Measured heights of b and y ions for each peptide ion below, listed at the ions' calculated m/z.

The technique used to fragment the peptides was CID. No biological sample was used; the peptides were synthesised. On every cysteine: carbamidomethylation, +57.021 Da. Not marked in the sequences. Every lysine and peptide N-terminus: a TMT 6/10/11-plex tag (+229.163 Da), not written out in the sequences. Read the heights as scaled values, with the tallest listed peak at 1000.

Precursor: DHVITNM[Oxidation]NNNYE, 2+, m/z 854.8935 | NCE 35
[
311.12 ... 10 (y2)
345.20 ... 100 (b1)
425.17 ... 10 (y3)
455.25 ... 10 (b6^2+)
482.26 ... 170 (b2)
528.77 ... 30 (b7^2+)
539.21 ... 20 (y4)
581.32 ... 500 (b3)
585.79 ... 50 (b8^2+)
642.81 ... 180 (b9^2+)
653.25 ... 80 (y5)
682.80 ... 70 (y11^2+)
694.41 ... 1000 (b4)
699.84 ... 450 (b10^2+)
781.37 ... 880 (b11^2+)
795.46 ... 260 (b5)
800.29 ... 70 (y6)
909.50 ... 230 (b6)
914.33 ... 80 (y7)
1015.38 ... 200 (y8)
1056.53 ... 170 (b7)
1128.46 ... 120 (y9)
1170.58 ... 90 (b8)
1227.53 ... 20 (y10)
1284.62 ... 70 (b9)
1364.59 ... 20 (y11)
1398.66 ... 10 (b10)
]

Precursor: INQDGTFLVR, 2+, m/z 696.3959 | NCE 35
[
274.19 ... 60 (y2)
343.25 ... 570 (b1)
387.27 ... 90 (y3)
404.22 ... 50 (y7^2+)
457.30 ... 340 (b2)
534.34 ... 110 (y4)
585.36 ... 460 (b3)
635.39 ... 70 (y5)
692.41 ... 830 (y6)
700.38 ... 310 (b4)
757.40 ... 70 (b5)
807.44 ... 230 (y7)
858.45 ... 330 (b6)
935.49 ... 170 (y8)
1005.52 ... 580 (b7)
1049.54 ... 1000 (y9)
1118.60 ... 540 (b8)
1217.67 ... 690 (b9)
]

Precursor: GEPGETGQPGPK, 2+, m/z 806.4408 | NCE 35
[
287.19 ... 50 (b1)
376.28 ... 40 (y1)
416.23 ... 320 (b2)
473.33 ... 180 (y2)
513.29 ... 20 (b3)
530.35 ... 60 (y3)
570.31 ... 60 (b4)
598.83 ... 60 (y10^2+)
627.40 ... 1000 (y4)
699.35 ... 190 (b5)
755.46 ... 10 (y5)
812.48 ... 30 (y6)
857.42 ... 70 (b7)
913.53 ... 150 (y7)
985.48 ... 600 (b8)
1042.57 ... 20 (y8)
1082.53 ... 20 (b9)
1099.59 ... 20 (y9)
1139.55 ... 80 (b10)
1196.65 ... 430 (y10)
]

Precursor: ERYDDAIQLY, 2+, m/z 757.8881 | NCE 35
[
295.17 ... 20 (y2)
359.21 ... 10 (b1)
423.22 ... 10 (y3)
454.72 ... 150 (b5^2+)
490.24 ... 40 (b6^2+)
515.31 ... 70 (b2)
546.78 ... 70 (b7^2+)
610.81 ... 1000 (b8^2+)
667.35 ... 660 (b9^2+)
793.40 ... 90 (b4)
908.43 ... 120 (b5)
979.47 ... 40 (b6)
1000.46 ... 60 (y8)
1092.55 ... 160 (b7)
1156.56 ... 10 (y9)
1220.61 ... 100 (b8)
]

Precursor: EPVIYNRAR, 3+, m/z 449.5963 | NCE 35
[
175.12 ... 150 (y1)
201.63 ... 20 (y3^2+)
246.16 ... 70 (y2)
258.65 ... 20 (y4^2+)
340.19 ... 70 (y5^2+)
359.21 ... 300 (b1)
396.73 ... 90 (y6^2+)
456.27 ... 180 (b2)
494.79 ... 1000 (y8^2+)
516.30 ... 80 (y4)
551.32 ... 540 (b7^2+)
555.33 ... 760 (b3)
586.83 ... 360 (b8^2+)
668.42 ... 330 (b4)
679.36 ... 120 (y5)
792.45 ... 30 (y6)
831.48 ... 40 (b5)
945.52 ... 20 (b6)
]

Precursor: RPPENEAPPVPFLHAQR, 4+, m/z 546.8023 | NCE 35
[
256.14 ... 50 (y4^2+)
303.18 ... 20 (y2)
312.68 ... 30 (y5^2+)
355.21 ... 20 (b4^2+)
374.21 ... 270 (y3)
386.27 ... 30 (b1)
434.74 ... 640 (y7^2+)
476.76 ... 130 (b6^2+)
511.27 ... 250 (y4)
512.27 ... 1000 (b7^2+)
532.80 ... 10 (y9^2+)
535.61 ... 30 (y14^3+)
560.80 ... 100 (b8^2+)
581.33 ... 30 (y10^2+)
604.33 ... 60 (b14^3+)
609.33 ... 70 (b9^2+)
624.36 ... 140 (y5)
628.01 ... 20 (b15^3+)
658.86 ... 980 (b10^2+)
670.70 ... 40 (b16^3+)
771.43 ... 70 (y6)
780.92 ... 190 (b12^2+)
837.46 ... 110 (b13^2+)
868.48 ... 290 (y7)
1023.54 ... 20 (b7)
]

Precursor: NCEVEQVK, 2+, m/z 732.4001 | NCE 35
[
344.21 ... 240 (b1)
376.28 ... 940 (y1)
475.34 ... 440 (y2)
504.24 ... 180 (b2)
560.80 ... 80 (y7^2+)
603.40 ... 680 (y3)
633.29 ... 1000 (b3)
831.51 ... 560 (y5)
861.40 ... 810 (b5)
960.56 ... 210 (y6)
989.46 ... 890 (b6)
1088.52 ... 750 (b7)
1120.59 ... 410 (y7)
]

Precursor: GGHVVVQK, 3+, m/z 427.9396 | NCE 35
[
241.14 ... 70 (b3^2+)
252.67 ... 60 (y2^2+)
290.67 ... 620 (b4^2+)
302.21 ... 210 (y3^2+)
340.21 ... 1000 (b5^2+)
351.74 ... 70 (y4^2+)
376.28 ... 310 (y1)
389.74 ... 390 (b6^2+)
401.27 ... 50 (y5^2+)
453.77 ... 120 (b7^2+)
481.27 ... 240 (b3)
504.33 ... 490 (y2)
580.34 ... 130 (b4)
603.40 ... 470 (y3)
679.41 ... 100 (b5)
702.47 ... 90 (y4)
778.48 ... 20 (b6)
]

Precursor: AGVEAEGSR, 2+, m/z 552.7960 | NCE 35
[
175.12 ... 110 (y1)
301.21 ... 150 (b1)
319.17 ... 700 (y3)
358.23 ... 90 (b2)
448.22 ... 30 (y4)
457.30 ... 200 (b3)
519.25 ... 550 (y5)
586.34 ... 650 (b4)
648.29 ... 100 (y6)
657.38 ... 270 (b5)
747.36 ... 50 (y7)
786.42 ... 1000 (b6)
804.38 ... 300 (y8)
843.44 ... 160 (b7)
930.47 ... 200 (b8)
]

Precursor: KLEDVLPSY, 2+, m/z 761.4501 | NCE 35
[
269.11 ... 30 (y2)
366.17 ... 220 (y3)
472.79 ... 430 (b4^2+)
479.25 ... 30 (y4)
522.33 ... 350 (b5^2+)
578.32 ... 50 (y5)
578.87 ... 1000 (b6^2+)
587.43 ... 10 (b1)
627.40 ... 90 (b7^2+)
670.91 ... 170 (b8^2+)
829.55 ... 20 (b3)
944.58 ... 70 (b4)
1043.65 ... 120 (b5)
1156.73 ... 660 (b6)
]

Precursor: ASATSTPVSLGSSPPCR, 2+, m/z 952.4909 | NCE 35
[
301.21 ... 80 (b1)
388.24 ... 150 (b2)
432.20 ... 30 (y3)
459.28 ... 160 (b3)
529.26 ... 270 (y4)
530.27 ... 50 (y10^2+)
560.32 ... 200 (b4)
616.29 ... 90 (y5)
629.32 ... 120 (y12^2+)
647.36 ... 230 (b5)
703.32 ... 60 (y6)
748.40 ... 430 (b6)
760.34 ... 240 (y7)
845.46 ... 20 (b7)
873.42 ... 100 (y8)
960.46 ... 170 (y9)
1031.56 ... 100 (b9)
1059.53 ... 40 (y10)
1144.64 ... 90 (b10)
1156.58 ... 1000 (y11)
1201.66 ... 70 (b11)
1257.63 ... 190 (y12)
1288.69 ... 90 (b12)
1344.66 ... 250 (y13)
1375.73 ... 190 (b13)
1445.71 ... 210 (y14)
1516.74 ... 100 (y15)
1603.77 ... 190 (y16)
1729.86 ... 40 (b16)
]

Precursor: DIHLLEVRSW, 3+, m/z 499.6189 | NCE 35
[
205.10 ... 20 (y1)
292.13 ... 10 (y2)
298.17 ... 1000 (b3^2+)
345.20 ... 540 (b1)
354.72 ... 850 (b4^2+)
395.22 ... 20 (y6^2+)
411.26 ... 270 (b5^2+)
448.23 ... 40 (y3)
451.76 ... 60 (y7^2+)
458.28 ... 280 (b2)
475.78 ... 290 (b6^2+)
520.29 ... 70 (y8^2+)
525.31 ... 30 (b7^2+)
547.30 ... 280 (y4)
576.83 ... 350 (y9^2+)
595.34 ... 550 (b3)
603.36 ... 40 (b8^2+)
646.88 ... 40 (b9^2+)
676.34 ... 620 (y5)
708.42 ... 50 (b4)
789.43 ... 640 (y6)
902.51 ... 210 (y7)
]

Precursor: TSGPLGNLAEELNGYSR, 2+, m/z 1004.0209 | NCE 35
[
331.22 ... 190 (b1)
418.25 ... 300 (b2)
425.21 ... 60 (y3)
475.27 ... 380 (b3)
482.24 ... 170 (y4)
484.23 ... 10 (y8^2+)
519.75 ... 10 (y9^2+)
572.32 ... 170 (b4)
576.29 ... 40 (y10^2+)
596.28 ... 210 (y5)
633.31 ... 10 (y11^2+)
661.82 ... 40 (y12^2+)
685.41 ... 600 (b5)
709.36 ... 800 (y6)
718.36 ... 10 (y13^2+)
742.43 ... 340 (b6)
766.89 ... 60 (y14^2+)
795.40 ... 30 (y15^2+)
838.41 ... 1000 (y7)
856.47 ... 980 (b7)
967.45 ... 490 (y8)
969.56 ... 700 (b8)
1038.49 ... 750 (y9)
1040.59 ... 620 (b9)
1151.57 ... 560 (y10)
1169.64 ... 810 (b10)
1265.61 ... 390 (y11)
1298.68 ... 700 (b11)
1322.63 ... 950 (y12)
1411.76 ... 250 (b12)
1435.72 ... 130 (y13)
1525.81 ... 220 (b13)
1532.77 ... 560 (y14)
1582.83 ... 80 (b14)
1589.79 ... 570 (y15)
1676.82 ... 580 (y16)
1745.89 ... 80 (b15)
1832.92 ... 210 (b16)
]